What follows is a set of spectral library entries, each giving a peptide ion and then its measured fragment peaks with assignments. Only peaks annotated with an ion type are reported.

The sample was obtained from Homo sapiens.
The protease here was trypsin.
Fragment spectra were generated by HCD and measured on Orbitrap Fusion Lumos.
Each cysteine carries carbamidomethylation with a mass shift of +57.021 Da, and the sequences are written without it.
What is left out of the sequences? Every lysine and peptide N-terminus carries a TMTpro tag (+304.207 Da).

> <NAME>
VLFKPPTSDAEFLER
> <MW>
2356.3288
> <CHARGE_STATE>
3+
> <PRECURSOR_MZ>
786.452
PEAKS
120.081 13 (immonium F)
175.119 30 (y(1))
305.214 23 (intact tag)
376.288 10 (a(1))
404.283 46 (b(1))
417.246 6 (y(3))
498.220 5 (internal PPTSD)
517.367 26 (b(2))
548.873 46 (b(4)²⁺)
564.313 13 (y(4))
597.399 4 (b(5)²⁺)
631.307 7 (y(11)²⁺)
631.808 8 (y(11)²⁺ isotope)
664.436 18 (b(3))
693.461 5 (internal LFK)
764.393 40 (y(6))
797.479 7 (b(9)²⁺)
847.459 5 (y(12)²⁺)
897.519 10 (b(11)²⁺)
966.453 6 (y(8))
977.530 4 (y(14)²⁺)
1067.494 4 (y(9))
1096.738 5 (b(4))
1164.553 14 (y(10))
1243.601 4 (y(11)-H2O)
1244.596 5 (y(11)-H2O isotope)
1261.606 91 (y(11))
1262.609 100 (y(11) isotope)
END
Posterior probability: 99%

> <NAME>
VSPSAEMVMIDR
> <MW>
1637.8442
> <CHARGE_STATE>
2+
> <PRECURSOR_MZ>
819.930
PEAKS
175.119 91 (y(1))
273.120 11 (y(2)-NH3)
290.145 6 (y(2))
305.214 20 (intact tag)
362.156 5 (internal MVM)
376.288 30 (a(1))
403.229 9 (y(3))
404.283 71 (b(1))
491.315 28 (b(2))
534.270 8 (y(4))
615.282 12 (internal PSAEMV)
746.435 7 (b(5))
764.378 26 (y(6))
875.481 41 (b(6))
964.460 12 (y(8))
1006.520 28 (b(7))
1051.490 6 (y(9))
1105.588 9 (b(8))
1148.542 64 (y(10))
1217.559 8 (y(11)-H2O)
1235.576 100 (y(11))
1464.729 15 (b(11))
END
Posterior probability: 99%

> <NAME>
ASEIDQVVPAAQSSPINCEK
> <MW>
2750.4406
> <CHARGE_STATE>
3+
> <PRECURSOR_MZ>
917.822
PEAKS
141.102 13 (internal PA-CO)
169.097 14 (internal PA)
229.118 13 (internal ID)
240.134 19 (internal PAA)
244.093 21 (internal DQ)
305.214 8 (intact tag)
357.177 5 (internal IDQ)
368.193 24 (internal PAAQ)
376.252 13 (b(1))
451.320 42 (y(1))
455.225 8 (internal PAAQS)
463.284 8 (b(2))
532.790 20 (y(6)²⁺)
542.257 5 (internal PAAQSS)
576.307 5 (y(7)²⁺)
580.363 22 (y(2))
592.327 72 (b(3))
705.411 60 (b(4))
740.394 27 (y(3))
803.417 10 (y(12)²⁺)
803.917 14 (y(12)²⁺ isotope)
820.438 56 (b(5))
854.437 43 (y(4))
920.501 9 (a(6))
948.497 100 (b(6))
967.522 6 (y(5))
1019.569 11 (a(7))
1046.566 5 (y(6)-H2O)
1047.565 84 (b(7))
1064.574 82 (y(6))
1118.638 5 (a(8))
1146.633 92 (b(8))
1151.606 24 (y(7))
1238.639 22 (y(8))
1366.698 7 (y(9))
1588.807 5 (y(12)-NH3)
1605.825 22 (y(12))
1606.827 26 (y(12) isotope)
END
Posterior probability: 99%

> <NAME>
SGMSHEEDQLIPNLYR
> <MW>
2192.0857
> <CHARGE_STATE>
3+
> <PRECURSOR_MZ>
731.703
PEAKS
110.071 36 (immonium H)
175.119 12 (y(1))
197.103 3 (internal SH-CO)
212.103 8 (internal PN)
225.098 3 (internal SH)
267.109 3 (internal HE)
321.155 3 (y(2)-NH3)
325.187 9 (internal IPN)
338.182 3 (y(2))
393.698 11 (b(5)-H2O²⁺)
402.704 26 (b(5)²⁺)
449.268 6 (b(2))
451.266 2 (y(3))
467.225 41 (b(6)²⁺)
488.250 3 (internal PNLY)
531.746 24 (b(7)²⁺)
548.283 3 (y(4)-NH3)
552.314 4 (a(3))
565.309 5 (y(4))
580.254 6 (b(8)-H2O²⁺)
580.309 19 (b(3))
589.260 57 (b(8)²⁺)
639.346 5 (a(4))
644.284 5 (b(9)-H2O²⁺)
645.336 13 (y(5)-NH3)
649.331 11 (b(4)-H2O)
653.289 61 (b(9)²⁺)
662.362 100 (y(5))
667.341 52 (b(4))
700.826 5 (b(10)-H2O²⁺)
709.831 18 (b(10)²⁺)
725.699 4 (parent-H2O³⁺)
775.446 34 (y(6))
776.404 3 (a(5))
804.400 8 (b(5))
888.530 24 (y(7))
933.443 4 (b(6))
999.563 13 (y(8)-NH3)
1016.589 32 (y(8))
1131.615 23 (y(9))
1177.511 3 (b(8))
1242.642 6 (y(10)-H2O)
1260.659 30 (y(10))
1389.702 17 (y(11))
END
Posterior probability: 99%

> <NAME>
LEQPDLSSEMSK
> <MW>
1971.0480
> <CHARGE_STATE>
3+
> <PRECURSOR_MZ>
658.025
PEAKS
185.092 6 (internal PD-CO)
189.087 3 (internal SE-CO)
199.071 3 (internal SE-H2O)
201.123 3 (internal LS)
213.087 47 (internal PD)
217.082 5 (internal SE)
258.109 2 (internal EQ)
269.680 4 (y(2)²⁺)
305.215 7 (intact tag)
326.171 9 (internal PDL)
390.305 3 (a(1))
413.203 5 (internal PDLS)
418.299 27 (b(1))
451.321 40 (y(1))
538.353 72 (y(2))
547.342 34 (b(2))
647.405 8 (a(3))
669.394 35 (y(3))
675.400 100 (b(3))
780.427 3 (y(4)-H2O)
798.436 10 (y(4))
870.456 4 (b(5)-NH3)
885.468 13 (y(5))
887.480 56 (b(5))
954.488 2 (y(6)-H2O)
972.498 9 (y(6))
1000.564 8 (b(6))
1069.582 2 (b(7)-H2O)
1087.595 3 (b(7))
1156.616 2 (b(8)-H2O)
1157.618 2 (b(8)-H2O isotope)
END
Posterior probability: 99%